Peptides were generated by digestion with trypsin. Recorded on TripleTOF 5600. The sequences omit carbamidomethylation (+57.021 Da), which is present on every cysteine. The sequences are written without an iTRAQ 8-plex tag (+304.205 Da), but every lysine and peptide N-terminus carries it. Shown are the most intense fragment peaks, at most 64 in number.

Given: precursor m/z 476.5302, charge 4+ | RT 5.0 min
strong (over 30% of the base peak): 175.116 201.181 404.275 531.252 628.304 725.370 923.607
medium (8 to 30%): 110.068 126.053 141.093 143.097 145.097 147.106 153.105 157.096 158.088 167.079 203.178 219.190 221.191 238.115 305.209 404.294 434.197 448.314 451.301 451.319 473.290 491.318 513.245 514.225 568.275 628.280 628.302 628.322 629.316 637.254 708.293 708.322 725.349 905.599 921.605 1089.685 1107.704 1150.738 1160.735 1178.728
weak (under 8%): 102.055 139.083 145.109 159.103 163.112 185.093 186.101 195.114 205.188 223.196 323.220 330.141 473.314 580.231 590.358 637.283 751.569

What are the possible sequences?
VSKPSAPPPSGDR
Posterior probability: 0.99

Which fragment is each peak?
157.096 [internal PS-28], 167.079 [internal PS-18], 175.116 [y1], 185.093 [internal PS], 195.114 [internal PP], 305.209 [tag ion], 330.141 [y3-17], 404.275 [b1], 434.197 [y4], 473.290 [b2-18], 491.318 [b2], 513.245 [y5-18], 514.225 [y5-17], 531.252 [y5], 628.304 [y6], 708.322 [y7-17], 725.349 [y7], 905.599 [b3-18], 923.607 [b3], 1089.685 [b5-18], 1107.704 [b5], 1150.738 [a6], 1160.735 [b6-18], 1178.728 [b6]